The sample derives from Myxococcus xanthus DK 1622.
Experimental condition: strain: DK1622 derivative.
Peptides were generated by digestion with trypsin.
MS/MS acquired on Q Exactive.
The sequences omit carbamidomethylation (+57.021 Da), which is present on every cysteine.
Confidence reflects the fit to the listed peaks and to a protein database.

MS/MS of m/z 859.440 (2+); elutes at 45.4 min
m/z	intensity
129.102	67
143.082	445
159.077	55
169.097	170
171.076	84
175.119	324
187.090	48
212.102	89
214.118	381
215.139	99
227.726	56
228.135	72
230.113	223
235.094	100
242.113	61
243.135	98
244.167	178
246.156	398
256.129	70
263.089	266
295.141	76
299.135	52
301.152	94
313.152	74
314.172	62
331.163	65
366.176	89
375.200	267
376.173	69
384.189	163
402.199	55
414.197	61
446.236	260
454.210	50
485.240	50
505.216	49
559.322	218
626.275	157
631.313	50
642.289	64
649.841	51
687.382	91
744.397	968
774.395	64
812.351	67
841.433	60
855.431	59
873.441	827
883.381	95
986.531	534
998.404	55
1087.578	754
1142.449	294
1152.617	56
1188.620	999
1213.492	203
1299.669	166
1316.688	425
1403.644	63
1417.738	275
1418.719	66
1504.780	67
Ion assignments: 175.119 y1, 246.156 y2, 375.200 y3, 446.236 y4, 559.322 y5, 687.382 y6, 744.397 y7, 873.441 y8, 986.531 y9, 1087.578 y10, 1188.620 y11, 1316.688 y12, 1417.738 y13, 1504.780 y14, 143.082 b2, 214.118 b3, 301.152 b4, 402.199 b5, 631.313 b7, 855.431 y8-18, 1299.669 y12-17, 649.841 y12-18(2+), 384.189 b5-18, 159.077 internal AS, 212.102 internal TQ-18, 215.139 internal TL, 230.113 internal TQ, 243.135 internal LE, 313.152 internal TQT-18, 314.172 internal LAE, 331.163 internal TQT
Ranking:
- AAASTQTTLEGQLAEAR - secure
Modified residues: none | Theoretical neutral mass: 1716.8642 Da | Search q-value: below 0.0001 | From protein: Adventurous-gliding motility protein Z (aglZ, Q1D823) | Precursor neutral mass: 1716.865 Da